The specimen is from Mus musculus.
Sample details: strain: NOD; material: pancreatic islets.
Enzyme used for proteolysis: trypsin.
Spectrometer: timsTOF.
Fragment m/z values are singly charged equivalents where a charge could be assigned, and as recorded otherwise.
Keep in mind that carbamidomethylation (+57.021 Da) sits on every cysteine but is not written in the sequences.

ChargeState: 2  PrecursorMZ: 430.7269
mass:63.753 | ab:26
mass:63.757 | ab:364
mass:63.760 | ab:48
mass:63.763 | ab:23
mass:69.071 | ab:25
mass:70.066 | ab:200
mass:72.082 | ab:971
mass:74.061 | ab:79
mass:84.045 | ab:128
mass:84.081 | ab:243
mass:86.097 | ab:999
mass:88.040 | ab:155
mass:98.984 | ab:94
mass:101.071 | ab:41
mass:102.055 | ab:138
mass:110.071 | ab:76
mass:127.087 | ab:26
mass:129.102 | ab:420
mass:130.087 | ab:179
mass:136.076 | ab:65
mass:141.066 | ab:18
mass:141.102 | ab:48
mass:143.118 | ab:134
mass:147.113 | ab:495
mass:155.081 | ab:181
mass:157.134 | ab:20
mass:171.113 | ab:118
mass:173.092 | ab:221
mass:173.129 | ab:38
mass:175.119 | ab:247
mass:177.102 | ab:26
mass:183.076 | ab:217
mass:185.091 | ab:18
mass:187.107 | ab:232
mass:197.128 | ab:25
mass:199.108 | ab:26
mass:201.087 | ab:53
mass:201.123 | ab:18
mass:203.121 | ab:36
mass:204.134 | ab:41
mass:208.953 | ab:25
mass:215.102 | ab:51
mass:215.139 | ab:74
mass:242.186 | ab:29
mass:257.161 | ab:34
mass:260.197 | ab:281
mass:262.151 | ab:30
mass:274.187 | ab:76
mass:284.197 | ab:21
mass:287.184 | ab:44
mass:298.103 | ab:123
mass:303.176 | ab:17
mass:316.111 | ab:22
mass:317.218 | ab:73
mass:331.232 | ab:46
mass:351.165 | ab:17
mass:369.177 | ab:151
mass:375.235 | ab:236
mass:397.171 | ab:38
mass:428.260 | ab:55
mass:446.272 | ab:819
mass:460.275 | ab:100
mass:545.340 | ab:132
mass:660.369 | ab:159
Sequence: EADVATVR - high, 99%
Molecular formula: C35H61N11O14 | Share of listed intensity explained: 43% | Backbone bonds with an ion: 6 of 7 | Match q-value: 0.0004 | From protein: Secretogranin-1 (Chgb, P16014) | Taxon: Mus musculus | Neutral mass: 859.439 Da
Peak annotations:
ion	m/z
imm(V)	72.082
y4	446.272
y1	175.119
y3	375.235
a2	173.092
b2-18	183.076
y6	660.369
imm(D)	88.040
a1	102.055
y5	545.340
imm(E-18)	84.045
b3-18	298.103
imm(T)	74.061
y2	274.187
y4-18	428.260
b2	201.087
b4-18	397.171
y2-17	257.161
b3	316.111